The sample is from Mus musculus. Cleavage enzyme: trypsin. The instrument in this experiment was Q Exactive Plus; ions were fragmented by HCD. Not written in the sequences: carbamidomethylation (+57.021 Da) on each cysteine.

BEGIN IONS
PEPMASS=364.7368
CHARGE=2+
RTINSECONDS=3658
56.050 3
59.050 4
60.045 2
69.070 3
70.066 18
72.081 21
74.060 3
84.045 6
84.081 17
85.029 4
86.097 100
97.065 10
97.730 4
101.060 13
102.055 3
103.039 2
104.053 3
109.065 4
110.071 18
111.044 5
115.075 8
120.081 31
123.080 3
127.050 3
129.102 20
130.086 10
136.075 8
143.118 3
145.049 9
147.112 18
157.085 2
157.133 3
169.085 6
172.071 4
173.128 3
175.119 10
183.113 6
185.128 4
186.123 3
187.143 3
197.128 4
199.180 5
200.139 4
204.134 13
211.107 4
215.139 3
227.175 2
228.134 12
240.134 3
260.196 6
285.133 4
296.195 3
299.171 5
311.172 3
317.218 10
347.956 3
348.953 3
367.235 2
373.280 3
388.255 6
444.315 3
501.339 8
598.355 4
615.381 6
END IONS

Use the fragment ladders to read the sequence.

At charge 2+, a precursor m/z of 364.7368 gives a neutral mass of 727.459 Da.

In the y series, reading runs from the C-terminus and begins at water plus a proton (19.018):
y1 147.112: +128.094 = K
y2 204.134: +57.022 = G
y3 317.218: +113.084 = L/I
y4 388.255: +71.037 = A
y5 501.339: +113.084 = L/I
y6 615.381: +114.042 = N
Intact peptide (MH+) less the final y ion: 113.09 = L/I

Calculated mass 727.459 Da; matched peptide LNLAIGK. The ladders do not distinguish L from I.

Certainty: 99%
Ion assignments:
84.081: K-NH3 immonium
86.097: L/I immonium
129.102: y1-H2O
130.086: y1-NH3
147.112: y1
186.123: y2-H2O
200.139: a2
204.134: y2
211.107: b2-NH3
228.134: b2
299.171: internal-NLA
317.218: y3
388.255: y4
501.339: y5
598.355: y6-NH3
615.381: y6